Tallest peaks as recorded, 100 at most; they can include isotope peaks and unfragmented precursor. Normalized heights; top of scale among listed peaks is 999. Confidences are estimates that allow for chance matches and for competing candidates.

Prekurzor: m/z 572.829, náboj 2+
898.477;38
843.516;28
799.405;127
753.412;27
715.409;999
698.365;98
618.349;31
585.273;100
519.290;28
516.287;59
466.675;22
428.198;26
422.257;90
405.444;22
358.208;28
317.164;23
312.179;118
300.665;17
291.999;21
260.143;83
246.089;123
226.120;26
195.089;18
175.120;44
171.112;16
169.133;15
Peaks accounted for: y1 at 175.12 | y5 at 519.29 | y5^2+ at 260.14 | y6 at 618.35 | y7 at 715.41 | y7^2+ at 358.21 | y8 at 843.52 | y8^2+ at 422.26 | y10^2+ at 516.29 | b2 at 171.11 | internal GMK at 317.16
Peptide candidates:
  LGMKPVTGVSR, probability 0.99
Formula: C49H89N15O14S | Theoretical neutral mass: 1143.6434 Da | Bond coverage: 7 of 10 | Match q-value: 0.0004 | Precursor neutral mass: 1143.643 Da | Order not shown by the fragments: T7-S10

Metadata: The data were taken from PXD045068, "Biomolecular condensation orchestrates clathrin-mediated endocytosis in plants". The sample originates from Arabidopsis thaliana. The sample: strain: PSB-D; material: cell suspension culture. Enzyme: trypsin. Instrument of acquisition: Q Exactive.